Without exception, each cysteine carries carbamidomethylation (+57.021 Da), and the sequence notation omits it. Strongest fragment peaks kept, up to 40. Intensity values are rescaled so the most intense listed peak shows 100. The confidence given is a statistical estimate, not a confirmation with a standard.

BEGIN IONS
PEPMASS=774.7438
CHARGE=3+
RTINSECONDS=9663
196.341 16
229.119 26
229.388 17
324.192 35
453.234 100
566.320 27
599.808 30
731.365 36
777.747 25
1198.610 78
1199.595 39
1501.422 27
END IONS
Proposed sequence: (pyro)-QLVEIILTACPQELIQAEDR 0.90
Mods: cyclisation to pyroglutamate on the N-terminus; Molecular formula: C101H168N26O34S; Theoretical neutral mass: 2321.1937 Da; Explained intensity: 73%; Bonds covered: 5 of 19; Source protein: MKIAA0225 protein (Nup205, Q6ZQG1); Residues whose order the peaks leave open: Q1-V3, I6-C10, P11-L14, I15-R20
Explained peaks: internal VE = 229.119; b3 = 324.192; b4 = 453.234; b5 = 566.320; y10²⁺ = 599.808; y6 = 731.365; y10 = 1198.610

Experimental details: Sample origin: Mus musculus. Proteins were cut into peptides with trypsin. Measured on Q Exactive (HCD).